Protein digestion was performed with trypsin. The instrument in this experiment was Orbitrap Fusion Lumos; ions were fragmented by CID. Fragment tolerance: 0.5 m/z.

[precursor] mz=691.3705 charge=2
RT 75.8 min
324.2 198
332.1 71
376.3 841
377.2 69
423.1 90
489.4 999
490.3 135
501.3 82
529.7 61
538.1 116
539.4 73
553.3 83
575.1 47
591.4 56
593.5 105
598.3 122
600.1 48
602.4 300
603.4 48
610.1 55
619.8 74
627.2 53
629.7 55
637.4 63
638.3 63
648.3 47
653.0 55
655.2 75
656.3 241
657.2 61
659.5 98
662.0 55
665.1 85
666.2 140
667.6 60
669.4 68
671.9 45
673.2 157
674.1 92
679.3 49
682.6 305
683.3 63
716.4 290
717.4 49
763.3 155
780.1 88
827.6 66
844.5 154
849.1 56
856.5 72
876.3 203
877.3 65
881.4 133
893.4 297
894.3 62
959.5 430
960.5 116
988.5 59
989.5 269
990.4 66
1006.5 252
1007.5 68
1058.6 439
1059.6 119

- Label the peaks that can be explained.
  376.3 (y1) | 489.4 (y2) | 602.4 (y3) | 716.4 (y4) | 844.5 (y5) | 959.5 (y6) | 1058.6 (y7) | 324.2 (b2) | 423.1 (b3) | 538.1 (b4) | 666.2 (b5) | 893.4 (b7) | 1006.5 (b8) | 827.6 (y5-NH3) | 648.3 (b5-H2O) | 763.3 (b6-NH3) | 876.3 (b7-NH3) | 988.5 (b8-H2O) | 989.5 (b8-NH3) | 638.3 (a5) | 682.6 (parent-H2O++) | 377.2 (y1 iso1) | 490.3 (y2 iso1) | 603.4 (y3 iso1) | 717.4 (y4 iso1) | 877.3 (b7-NH3 iso1) | 894.3 (b7 iso1) | 960.5 (y6 iso1) | 990.4 (b8-NH3 iso1) | 1007.5 (b8 iso1) | 1059.6 (y7 iso1)

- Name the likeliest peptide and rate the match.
  * YC(cam)VDQNLLK(tmt) - 99%

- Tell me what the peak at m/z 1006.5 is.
  The ion observed at m/z 1006.5 is b8. It represents the first 8 residues (YCVDQNLL), charge 1+.

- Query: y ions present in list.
  y1, y2, y3, y4, y5, y6 and y7.

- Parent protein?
  Thimet oligopeptidase (THOP1, P52888), residues 349 to 357.